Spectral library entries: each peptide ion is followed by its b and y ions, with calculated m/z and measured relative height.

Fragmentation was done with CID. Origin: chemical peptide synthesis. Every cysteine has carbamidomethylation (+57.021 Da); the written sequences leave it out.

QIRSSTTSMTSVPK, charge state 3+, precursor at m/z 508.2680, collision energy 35
147.113;1% = y1
172.121;1% = y3^2+
242.150;1% = b2
243.145;1% = b4^2+
244.166;12% = y2
266.160;2% = y5^2+
331.681;3% = y6^2+
337.185;3% = b6^2+
343.234;5% = y3
375.197;9% = y7^2+
387.709;7% = b7^2+
398.251;2% = b3
425.721;6% = y8^2+
430.266;11% = y4
431.225;15% = b8^2+
476.244;10% = y9^2+
485.283;31% = b4
496.745;100% = b9^2+
531.314;23% = y5
547.269;7% = b10^2+
563.276;2% = y11^2+
572.315;5% = b5
590.785;3% = b11^2+
640.319;9% = b12^2+
641.327;6% = y12^2+
662.354;17% = y6
673.363;7% = b6
688.846;4% = b13^2+
749.386;16% = y7
774.410;5% = b7
850.434;2% = y8
861.442;3% = b8
951.482;1% = y9
992.483;1% = b9
1093.531;1% = b10

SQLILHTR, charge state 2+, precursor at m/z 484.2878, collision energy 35
175.119;3% = y1
216.098;69% = b2
263.658;1% = y4^2+
276.167;23% = y2
320.200;1% = y5^2+
329.182;65% = b3
376.742;37% = y6^2+
397.232;1% = b7^2+
413.226;54% = y3
440.772;5% = y7^2+
442.266;29% = b4
526.310;100% = y4
555.350;10% = b5
639.394;88% = y5
692.409;15% = b6
752.478;100% = y6
793.457;6% = b7

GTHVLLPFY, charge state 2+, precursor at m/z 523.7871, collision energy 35
159.076;1% = b2
182.081;22% = y1
198.106;1% = b4^2+
296.135;1% = b3
311.190;1% = b6^2+
329.150;10% = y2
359.716;5% = b7^2+
395.204;3% = b4
426.202;98% = y3
433.250;29% = b8^2+
495.276;5% = y8^2+
508.288;19% = b5
539.286;15% = y4
621.372;100% = b6
652.370;2% = y5
718.425;11% = b7
751.439;3% = y6
865.493;59% = b8
888.498;1% = y7
989.545;1% = y8

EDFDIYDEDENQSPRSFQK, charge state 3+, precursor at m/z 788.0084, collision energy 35
245.077;5% = b2
255.140;1% = y4^2+
275.171;1% = y2
381.716;3% = y6^2+
392.145;3% = b3
422.240;1% = y3
425.233;23% = y7^2+
489.262;100% = y8^2+
507.172;13% = b4
509.272;7% = y4
546.283;15% = y9^2+
610.805;12% = y10^2+
620.256;25% = b5
665.373;4% = y5
668.318;38% = y11^2+
732.839;20% = y12^2+
762.426;14% = y6
849.458;10% = y7
898.346;3% = b7
927.377;3% = b15^2+
970.893;2% = b16^2+
977.516;6% = y8
1027.389;5% = b8
1091.559;4% = y9
1116.988;3% = y18^2+
1142.416;2% = b9
1220.602;3% = y10
1335.629;1% = y11
1385.502;1% = b11
1513.560;1% = b12

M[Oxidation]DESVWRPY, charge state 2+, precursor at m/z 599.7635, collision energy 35
182.081;2% = y1
263.070;14% = b2
279.134;56% = y2
311.161;1% = y4^2+
392.112;20% = b3
435.235;55% = y3
460.700;12% = b7^2+
479.144;10% = b4
526.246;1% = y8^2+
578.213;25% = b5
621.314;78% = y4
720.383;15% = y5
764.292;24% = b6
807.415;31% = y6
920.393;100% = b7
936.457;11% = y7
1017.446;1% = b8
1051.484;2% = y8

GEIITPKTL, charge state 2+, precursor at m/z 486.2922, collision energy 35
187.071;12% = b2
233.150;3% = y2
280.176;1% = y5^2+
300.155;48% = b3
336.718;1% = y6^2+
361.245;3% = y3
370.221;1% = b7^2+
393.260;40% = y7^2+
413.239;41% = b4
420.745;3% = b8^2+
458.297;66% = y4
514.287;37% = b5
559.345;100% = y5
611.340;1% = b6
672.429;76% = y6
739.435;4% = b7
785.513;16% = y7
840.483;11% = b8

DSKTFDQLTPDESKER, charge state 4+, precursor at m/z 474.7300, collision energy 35
175.119;8% = y1
203.066;6% = b2
255.124;1% = y6^3+
260.148;11% = y4^2+
287.475;3% = y7^3+
290.142;1% = b5^2+
304.162;2% = y2
321.158;9% = y8^3+
324.669;3% = y5^2+
331.161;5% = b3
347.656;7% = b6^2+
358.852;8% = y9^3+
382.183;5% = y6^2+
401.539;12% = y10^3+
411.685;31% = b7^2+
430.709;100% = y7^2+
432.209;5% = b4
432.257;5% = y3
439.881;6% = y11^3+
468.227;2% = b8^2+
481.233;59% = y8^2+
518.751;18% = b9^2+
519.289;15% = y4
522.586;3% = y13^3+
537.775;54% = y9^2+
565.285;49% = y14^3+
567.277;1% = b10^2+
574.600;8% = b15^3+
579.277;5% = b5
594.295;6% = y15^3+
601.804;12% = y10^2+
624.791;2% = b11^2+
648.331;4% = y5
659.318;2% = y11^2+
689.312;1% = b12^2+
694.304;12% = b6
763.358;3% = y6
783.376;1% = y13^2+
822.363;14% = b7
860.411;1% = y7
861.397;1% = b15^2+
935.447;2% = b8
1036.495;1% = b9